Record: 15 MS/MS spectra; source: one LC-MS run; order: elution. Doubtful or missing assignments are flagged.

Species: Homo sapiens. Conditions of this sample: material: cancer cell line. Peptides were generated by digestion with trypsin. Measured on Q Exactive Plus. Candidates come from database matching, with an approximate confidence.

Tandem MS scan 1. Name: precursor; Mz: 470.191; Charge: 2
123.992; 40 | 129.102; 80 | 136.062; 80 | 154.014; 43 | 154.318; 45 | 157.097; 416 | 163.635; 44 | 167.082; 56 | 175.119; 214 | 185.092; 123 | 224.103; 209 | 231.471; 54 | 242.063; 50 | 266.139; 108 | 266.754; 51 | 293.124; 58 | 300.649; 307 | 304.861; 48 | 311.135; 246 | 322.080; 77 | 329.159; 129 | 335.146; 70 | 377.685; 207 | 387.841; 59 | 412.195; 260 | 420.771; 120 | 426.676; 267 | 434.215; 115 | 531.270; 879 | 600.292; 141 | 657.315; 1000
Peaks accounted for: 175.119 y1 +R | 335.146 y2 +C(cam) | 434.215 y3 +V | 531.270 y4 +P | 266.139 y4^2 | 426.676 y7^2 +PGS(ph) | 185.092 b2 +SP | 600.292 y5-H3PO4 | 300.649 y5-H3PO4^2 | 657.315 y6-H3PO4 | 329.159 y6-H3PO4^2 | 377.685 y7-H3PO4^2 | 167.082 b2-H2O | 224.103 b3-H2O | 311.135 b4-H3PO4 | 157.097 a2 | 322.080 int. PGS(ph)
Putative IDs: {"SPGS(ph)PVC(cam)R": "99%"}
Calculated mass: 938.3681 Da

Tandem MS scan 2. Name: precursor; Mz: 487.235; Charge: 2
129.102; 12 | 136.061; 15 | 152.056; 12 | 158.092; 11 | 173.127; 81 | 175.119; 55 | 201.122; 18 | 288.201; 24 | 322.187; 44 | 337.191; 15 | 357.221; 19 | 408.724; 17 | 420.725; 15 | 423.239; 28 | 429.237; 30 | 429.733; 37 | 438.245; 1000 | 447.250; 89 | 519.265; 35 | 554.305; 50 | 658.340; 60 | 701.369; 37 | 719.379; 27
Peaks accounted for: 175.119 y1 +R | 322.187 y2 +F | 201.122 b2 +SL | 357.221 b3 +R | 158.092 y1-NH3 | 519.265 y4-H3PO4 | 554.305 b5-H3PO4 | 701.369 b6-H3PO4 | 173.127 a2 | 438.245 prec-H3PO4^2
Putative IDs: {"SLRQS(ph)FR": "95%"}
Calculated mass: 972.4542 Da

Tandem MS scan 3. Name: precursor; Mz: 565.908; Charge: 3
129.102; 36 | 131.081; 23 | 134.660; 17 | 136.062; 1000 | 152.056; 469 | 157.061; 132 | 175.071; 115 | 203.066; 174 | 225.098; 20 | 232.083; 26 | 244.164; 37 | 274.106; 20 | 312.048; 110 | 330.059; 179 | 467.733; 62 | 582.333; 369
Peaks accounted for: 582.333 y5 | 203.066 b2 +SD | 274.106 b3 +A | 175.071 a2
Putative IDs: {"SDATNYASHS(ph)PPVNR": "40%", "SDATNYAS(ph)HSPPVNR": "10%", "SDATNY(ph)ASHSPPVNR": "5%", "something unlisted": "45%"}
The doubt is over which residue is modified.

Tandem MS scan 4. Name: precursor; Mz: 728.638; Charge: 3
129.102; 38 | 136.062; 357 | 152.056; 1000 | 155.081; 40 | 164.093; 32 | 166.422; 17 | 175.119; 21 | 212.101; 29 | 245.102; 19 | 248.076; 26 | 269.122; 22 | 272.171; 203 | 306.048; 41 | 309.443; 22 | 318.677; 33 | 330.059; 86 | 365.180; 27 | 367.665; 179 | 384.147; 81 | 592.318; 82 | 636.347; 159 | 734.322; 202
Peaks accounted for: 175.119 y1 +R | 272.171 y2 +P | 734.322 y6 | 367.665 y6^2 | 636.347 y6-H3PO4 | 318.677 y6-H3PO4^2 | 248.076 b4-NH3^2 | 212.101 int. GPG | 269.122 int. GPGG
Putative IDs: {"KS(ph)SEGGVGVGPGGGDEPPTS(ph)PR": "30%", "KSS(ph)EGGVGVGPGGGDEPPTS(ph)PR": "25%", "something unlisted": "45%"}
The doubt is over which residue is modified.

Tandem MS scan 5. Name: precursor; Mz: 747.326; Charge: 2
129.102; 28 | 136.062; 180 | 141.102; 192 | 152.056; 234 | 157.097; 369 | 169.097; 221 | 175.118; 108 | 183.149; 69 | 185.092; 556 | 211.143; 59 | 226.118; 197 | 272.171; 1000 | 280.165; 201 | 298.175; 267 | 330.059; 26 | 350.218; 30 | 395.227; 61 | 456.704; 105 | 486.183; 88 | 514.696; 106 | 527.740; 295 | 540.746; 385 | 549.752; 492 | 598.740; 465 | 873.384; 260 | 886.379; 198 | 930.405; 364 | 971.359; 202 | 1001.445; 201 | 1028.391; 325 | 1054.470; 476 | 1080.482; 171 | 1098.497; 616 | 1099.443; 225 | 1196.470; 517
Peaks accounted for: 175.118 y1 +R | 272.171 y2 +P | 971.359 y8 | 486.183 y8^2 | 1028.391 y9 +G | 514.696 y9^2 | 1196.470 y11 +PA | 598.740 y11^2 | 185.092 b2 +SP | 298.175 b3 +L | 395.227 b4 +P | 873.384 y8-H3PO4 | 930.405 y9-H3PO4 | 1001.445 y10-H3PO4 | 1098.497 y11-H3PO4 | 549.752 y11-H3PO4^2 | 280.165 b3-H2O | 157.097 a2 | 141.102 int. PA-CO | 169.097 int. PA | 183.149 int. PL-CO | 211.143 int. PL | 226.118 int. PAG
Putative IDs: {"SPLPAGPSSC(cam)TS(ph)PR": "80%", "SPLPAGPSS(ph)C(cam)TSPR": "10%", "SPLPAGPS(ph)SC(cam)TSPR": "5%"}
The doubt is over which residue is modified.

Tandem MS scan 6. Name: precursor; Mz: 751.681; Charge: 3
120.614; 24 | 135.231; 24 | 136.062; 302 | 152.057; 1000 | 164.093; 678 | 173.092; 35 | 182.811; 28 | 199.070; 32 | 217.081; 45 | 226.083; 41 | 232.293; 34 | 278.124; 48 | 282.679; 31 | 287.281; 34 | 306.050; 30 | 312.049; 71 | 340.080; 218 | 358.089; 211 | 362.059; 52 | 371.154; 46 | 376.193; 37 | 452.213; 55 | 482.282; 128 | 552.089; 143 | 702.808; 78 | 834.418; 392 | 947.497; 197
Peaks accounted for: 482.282 y4 | 376.193 y7^2 +PGD | 947.497 y9 +PV | 173.092 b2 +AT | 834.418 y17-H3PO4^2 | 371.154 b4-H2O
Putative IDs: {"ATSEVPGSQAS(ph)PNPVPGDGLHR": "55%", "ATSEVPGS(ph)QASPNPVPGDGLHR": "5%", "something unlisted": "40%"}
The doubt is over which residue is modified.

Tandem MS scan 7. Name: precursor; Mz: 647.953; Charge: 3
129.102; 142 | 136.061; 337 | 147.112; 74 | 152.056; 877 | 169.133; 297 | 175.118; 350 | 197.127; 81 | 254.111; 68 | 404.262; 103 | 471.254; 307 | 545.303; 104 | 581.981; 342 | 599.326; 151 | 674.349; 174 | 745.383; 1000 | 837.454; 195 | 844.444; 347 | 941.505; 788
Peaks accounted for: 175.118 y1 +R | 545.303 y4 +QIE | 674.349 y5 +E | 745.383 y6 +A | 844.444 y7 +V | 941.505 y8 +P | 471.254 y8^2 | 254.111 b3-H3PO4 | 169.133 int. PV-CO | 197.127 int. PV
Putative IDs: {"S(ph)PSDSSTASTPVAEQIER": "50%", "SPS(ph)DSSTASTPVAEQIER": "10%", "SPSDSS(ph)TASTPVAEQIER": "10%", "SPSDS(ph)STASTPVAEQIER": "5%", "something unlisted": "25%"}
The doubt is over which residue is modified.

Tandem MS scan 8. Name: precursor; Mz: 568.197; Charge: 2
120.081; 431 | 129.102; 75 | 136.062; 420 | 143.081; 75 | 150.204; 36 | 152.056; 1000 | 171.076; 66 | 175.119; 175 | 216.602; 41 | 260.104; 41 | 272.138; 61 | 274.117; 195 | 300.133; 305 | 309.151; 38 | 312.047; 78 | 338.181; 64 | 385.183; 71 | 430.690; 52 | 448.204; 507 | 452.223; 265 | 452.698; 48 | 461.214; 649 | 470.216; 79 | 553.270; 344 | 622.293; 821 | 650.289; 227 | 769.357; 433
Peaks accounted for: 175.119 y1 +R | 338.181 y2 +Y | 452.223 y3 +N | 553.270 y4 +T | 622.293 y5-H3PO4 | 769.357 y6-H3PO4 | 385.183 y6-H3PO4^2 | 171.076 b2-H3PO4 | 120.081 Imm-F
Putative IDs: {"S(ph)TFS(ph)TNYR": "55%", "ST(ph)FS(ph)TNYR": "40%"}
The doubt is over which residue is modified.

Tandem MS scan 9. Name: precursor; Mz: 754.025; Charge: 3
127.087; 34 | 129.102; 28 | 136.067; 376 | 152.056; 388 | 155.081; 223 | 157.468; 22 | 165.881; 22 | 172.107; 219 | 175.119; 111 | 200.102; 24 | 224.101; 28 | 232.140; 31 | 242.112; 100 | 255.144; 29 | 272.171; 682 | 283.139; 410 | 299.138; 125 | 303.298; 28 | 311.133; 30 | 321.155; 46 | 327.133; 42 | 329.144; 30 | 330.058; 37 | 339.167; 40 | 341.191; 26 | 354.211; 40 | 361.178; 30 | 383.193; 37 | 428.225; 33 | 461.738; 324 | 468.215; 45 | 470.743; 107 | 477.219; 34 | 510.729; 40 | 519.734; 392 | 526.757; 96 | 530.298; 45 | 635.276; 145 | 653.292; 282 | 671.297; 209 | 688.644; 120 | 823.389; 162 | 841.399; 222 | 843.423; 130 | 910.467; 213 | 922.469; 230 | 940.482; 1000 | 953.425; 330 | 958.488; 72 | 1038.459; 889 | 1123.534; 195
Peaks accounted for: 175.119 y1 +R | 272.171 y2 +P | 1038.459 y10 | 519.734 y10^2 | 841.399 b10 | 1123.534 b13 +PGQ | 255.144 y2-NH3 | 341.191 y3-H3PO4 | 428.225 y4-H3PO4 | 843.423 y9-H3PO4 | 940.482 y10-H3PO4 | 470.743 y10-H3PO4^2 | 510.729 y10-H2O^2 | 653.292 y13-NH3^2 | 823.389 b10-H2O | 127.087 int. PG-CO | 155.081 int. PG | 224.101 int. GPS-H2O | 242.112 int. GPS | 283.139 int. PGQ | 329.144 int. GPSS | 339.167 int. PGPS
Putative IDs: {"VAPGPSSGSTPGQVPGSSALSS(ph)PR": "85%", "VAPGPSSGSTPGQVPGSSALS(ph)SPR": "5%"}
The doubt is over which residue is modified.
Calculated mass: 2259.0533 Da

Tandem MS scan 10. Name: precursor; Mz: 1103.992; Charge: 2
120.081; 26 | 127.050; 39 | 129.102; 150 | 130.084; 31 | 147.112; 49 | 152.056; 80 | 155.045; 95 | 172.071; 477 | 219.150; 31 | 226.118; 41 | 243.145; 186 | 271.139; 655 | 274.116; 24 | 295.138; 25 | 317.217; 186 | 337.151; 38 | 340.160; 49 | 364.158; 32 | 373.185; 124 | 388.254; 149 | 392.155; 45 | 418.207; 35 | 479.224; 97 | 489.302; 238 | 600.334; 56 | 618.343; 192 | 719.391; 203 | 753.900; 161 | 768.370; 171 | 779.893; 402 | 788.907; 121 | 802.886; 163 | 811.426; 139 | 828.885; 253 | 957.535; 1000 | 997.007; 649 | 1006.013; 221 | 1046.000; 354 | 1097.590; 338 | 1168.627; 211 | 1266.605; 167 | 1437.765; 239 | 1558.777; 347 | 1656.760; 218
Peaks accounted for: 147.112 y1 +K | 317.217 y3 +GL | 388.254 y4 +A | 489.302 y5 +T | 618.343 y6 +E | 957.535 y9 +PNK | 1266.605 y12 +AGT(ph) | 768.370 y15^2 +PTA | 172.071 b2 +GN | 271.139 b3 +V | 418.207 b4 +F | 129.102 y1-H2O | 130.084 y1-NH3 | 600.334 y6-H2O | 1097.590 y11-H3PO4 | 1168.627 y12-H3PO4 | 1437.765 y15-H3PO4 | 719.391 y15-H3PO4^2 | 802.886 y16-H3PO4^2 | 155.045 b2-NH3 | 243.145 a3 | 120.081 Imm-F
Putative IDs: {"GNVFSS(ph)PTAAGT(ph)PNKETAGLK": "95%"}
Calculated mass: 2205.9708 Da

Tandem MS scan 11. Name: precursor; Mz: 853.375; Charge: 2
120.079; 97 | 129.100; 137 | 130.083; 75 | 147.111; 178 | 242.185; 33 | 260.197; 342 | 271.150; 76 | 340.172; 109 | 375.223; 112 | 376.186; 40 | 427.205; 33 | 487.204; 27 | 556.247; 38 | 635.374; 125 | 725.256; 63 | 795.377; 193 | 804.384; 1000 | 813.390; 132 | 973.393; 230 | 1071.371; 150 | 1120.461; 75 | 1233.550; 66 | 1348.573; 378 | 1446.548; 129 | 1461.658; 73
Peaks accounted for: 147.111 y1 +K | 260.197 y2 +L | 375.223 y3 +D | 635.374 y5 +FL | 271.150 b2 +RN | 725.256 b6 | 1071.371 b10 | 1446.548 b13 +FLD | 129.100 y1-H2O | 242.185 y2-H2O | 340.172 b3-H3PO4 | 427.205 b4-H3PO4 | 556.247 b5-H3PO4 | 973.393 b10-H3PO4 | 487.204 b10-H3PO4^2 | 1120.461 b11-H3PO4 | 1233.550 b12-H3PO4 | 1348.573 b13-H3PO4 | 1461.658 b14-H3PO4 | 804.384 prec-H3PO4^2 | 376.186 int. DFL | 120.079 Imm-F
Putative IDs: {"RNS(ph)SEASSGDFLDLK": "99%"}
Calculated mass: 1704.7356 Da

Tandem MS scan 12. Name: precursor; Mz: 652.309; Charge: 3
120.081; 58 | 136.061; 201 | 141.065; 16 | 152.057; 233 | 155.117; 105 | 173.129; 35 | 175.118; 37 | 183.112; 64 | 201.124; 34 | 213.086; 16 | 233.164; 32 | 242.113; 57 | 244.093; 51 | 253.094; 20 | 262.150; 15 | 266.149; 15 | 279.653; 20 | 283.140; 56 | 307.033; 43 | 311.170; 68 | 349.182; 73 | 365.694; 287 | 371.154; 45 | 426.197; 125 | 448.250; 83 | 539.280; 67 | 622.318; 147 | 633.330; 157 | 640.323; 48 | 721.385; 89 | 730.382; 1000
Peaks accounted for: 175.118 y1 +R | 262.150 y2 +S | 349.182 y3 +S | 448.250 y4 +V | 633.330 y6 +GQ | 730.382 y7 +P | 365.694 y7^2 | 279.653 y5-H2O^2 | 183.112 b2-H3PO4 | 311.170 b3-H3PO4 | 426.197 b4-H3PO4 | 539.280 b5-H3PO4 | 640.323 b6-H3PO4 | 253.094 a2 | 173.129 int. TV-CO | 201.124 int. TV | 244.093 int. QD | 283.140 int. PGQ
Putative IDs: {"S(ph)IQDLTVTGTEPGQVSSR": "95%"}
Calculated mass: 1953.9045 Da

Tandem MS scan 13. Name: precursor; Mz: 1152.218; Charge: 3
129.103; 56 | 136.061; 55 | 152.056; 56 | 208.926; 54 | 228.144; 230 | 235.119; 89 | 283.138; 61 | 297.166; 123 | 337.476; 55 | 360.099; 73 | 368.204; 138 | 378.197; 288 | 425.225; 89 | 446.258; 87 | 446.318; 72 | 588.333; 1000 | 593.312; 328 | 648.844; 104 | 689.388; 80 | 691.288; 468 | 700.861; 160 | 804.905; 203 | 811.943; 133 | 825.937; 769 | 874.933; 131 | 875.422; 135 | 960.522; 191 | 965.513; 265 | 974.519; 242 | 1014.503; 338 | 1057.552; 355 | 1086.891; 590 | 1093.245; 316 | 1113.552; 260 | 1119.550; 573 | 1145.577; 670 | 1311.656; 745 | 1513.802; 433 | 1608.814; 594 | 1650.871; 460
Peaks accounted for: 378.197 y4 | 588.333 y6 +PL | 689.388 y7 +T | 1145.577 y12 | 228.144 b2 +RA | 691.288 b7 | 874.933 b18^2 | 129.103 y1-H2O | 1311.656 y14-H3PO4 | 1608.814 y17-H3PO4 | 804.905 y17-H3PO4^2 | 297.166 b3-H3PO4 | 368.204 b4-H3PO4 | 425.225 b5-H3PO4 | 593.312 b7-H3PO4 | 700.861 b16-H3PO4^2 | 1513.802 b17-H3PO4 | 1650.871 b18-H3PO4 | 825.937 b18-H3PO4^2 | 974.519 b21-H3PO4^2 | 1014.503 b21-H2O^2 | 1119.550 prec-H3PO4^3 | 235.119 int. HP
Putative IDs: {"RAS(ph)AGPAPGPVVTAEGLHPSLPS(ph)PTGNSTPLGSSK": "90%"}
Calculated mass: 3453.6331 Da

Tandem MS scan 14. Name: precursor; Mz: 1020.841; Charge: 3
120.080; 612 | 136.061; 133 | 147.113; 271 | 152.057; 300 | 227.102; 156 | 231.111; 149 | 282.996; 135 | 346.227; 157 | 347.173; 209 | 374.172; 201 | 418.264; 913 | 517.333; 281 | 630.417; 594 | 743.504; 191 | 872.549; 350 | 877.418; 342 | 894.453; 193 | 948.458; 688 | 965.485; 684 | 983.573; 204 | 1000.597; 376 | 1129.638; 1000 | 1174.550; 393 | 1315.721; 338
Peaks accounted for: 147.113 y1 +K | 418.264 y4 +TGI | 517.333 y5 +V | 630.417 y6 +L | 743.504 y7 +I | 872.549 y8 +E | 1000.597 y9 +Q | 1129.638 y10 +E | 1315.721 y12 +SV | 347.173 b3 +QFA | 894.453 b8 | 965.485 b9 +A | 983.573 y9-NH3 | 877.418 b8-NH3 | 948.458 b9-NH3 | 1174.550 b11-NH3 | 227.102 int. PE | 374.172 int. PEF | 120.080 Imm-F
Putative IDs: {"QFAPIHAEAPEFMEM(ox)SVEQEILVTGIK": "50%", "QFAPIHAEAPEFM(ox)EMSVEQEILVTGIK": "35%"}
The doubt is over which residue is modified.

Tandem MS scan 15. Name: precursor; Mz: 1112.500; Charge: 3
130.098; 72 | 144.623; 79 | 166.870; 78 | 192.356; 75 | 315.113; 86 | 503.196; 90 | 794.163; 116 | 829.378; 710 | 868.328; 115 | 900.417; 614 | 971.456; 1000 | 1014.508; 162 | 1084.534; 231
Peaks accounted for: 829.378 y9 | 900.417 y10 +A | 971.456 y11 +A | 1084.534 y12 +L
Putative IDs: {"DSLGDFIEHYAQLGPSS(ph)PEQLAAGAEEGGGPR": "35%", "DS(ph)LGDFIEHYAQLGPSSPEQLAAGAEEGGGPR": "10%", "DSLGDFIEHYAQLGPS(ph)SPEQLAAGAEEGGGPR": "10%", "DSLGDFIEHY(ph)AQLGPSSPEQLAAGAEEGGGPR": "5%", "something unlisted": "40%"}
The doubt is over which residue is modified.